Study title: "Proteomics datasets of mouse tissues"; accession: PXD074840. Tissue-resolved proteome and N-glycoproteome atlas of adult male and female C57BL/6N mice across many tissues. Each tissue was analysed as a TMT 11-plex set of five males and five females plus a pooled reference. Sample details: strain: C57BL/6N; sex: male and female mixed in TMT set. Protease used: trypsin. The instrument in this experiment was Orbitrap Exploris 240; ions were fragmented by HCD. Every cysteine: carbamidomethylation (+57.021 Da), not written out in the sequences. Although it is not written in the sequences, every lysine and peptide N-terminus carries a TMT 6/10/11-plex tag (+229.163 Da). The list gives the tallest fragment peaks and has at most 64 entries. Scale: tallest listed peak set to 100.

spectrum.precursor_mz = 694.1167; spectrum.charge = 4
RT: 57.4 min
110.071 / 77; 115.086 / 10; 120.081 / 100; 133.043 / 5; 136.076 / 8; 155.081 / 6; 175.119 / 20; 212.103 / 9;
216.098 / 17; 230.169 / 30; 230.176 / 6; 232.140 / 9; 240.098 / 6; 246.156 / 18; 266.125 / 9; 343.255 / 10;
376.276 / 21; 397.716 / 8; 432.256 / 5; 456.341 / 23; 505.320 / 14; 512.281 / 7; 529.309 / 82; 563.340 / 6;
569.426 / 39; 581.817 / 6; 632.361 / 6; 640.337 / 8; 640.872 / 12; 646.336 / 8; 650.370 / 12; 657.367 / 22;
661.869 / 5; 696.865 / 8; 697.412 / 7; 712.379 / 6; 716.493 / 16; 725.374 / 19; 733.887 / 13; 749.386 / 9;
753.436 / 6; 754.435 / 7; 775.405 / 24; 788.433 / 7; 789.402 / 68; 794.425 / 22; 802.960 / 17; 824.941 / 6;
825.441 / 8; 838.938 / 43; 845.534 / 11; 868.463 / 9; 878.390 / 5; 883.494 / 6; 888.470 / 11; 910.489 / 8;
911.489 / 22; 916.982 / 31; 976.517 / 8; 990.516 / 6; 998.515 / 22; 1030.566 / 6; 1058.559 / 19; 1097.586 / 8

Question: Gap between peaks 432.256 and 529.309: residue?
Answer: Spacing 97.053 -> proline (P), residue mass 97.053.

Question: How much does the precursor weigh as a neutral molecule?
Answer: It comes to 2772.438 Da, via (m/z − 1.00728) × 4.

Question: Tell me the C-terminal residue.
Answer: Arginine (R)

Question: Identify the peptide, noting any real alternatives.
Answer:
- LYERLEEETGQVVGFHQPGSIR - secure

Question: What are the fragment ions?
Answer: imm H (110.07), imm F (120.08), imm Y (136.08), internal PG (155.08), y1 (175.12), cleaved tag (230.17), internal HQ (266.13), b1 (343.26), y7++ (397.72), y4 (432.26), y5-NH3 (512.28), y5 (529.31), b7++ (581.82), y6-NH3 (640.34), b8++ (646.34), y6 (657.37), b9++ (696.87), b10++ (725.37), b11++ (789.40), y7 (794.43), b12++ (838.94), b13++ (888.47), b14++ (916.98), b15++ (990.52), y9 (998.52), y10 (1097.59)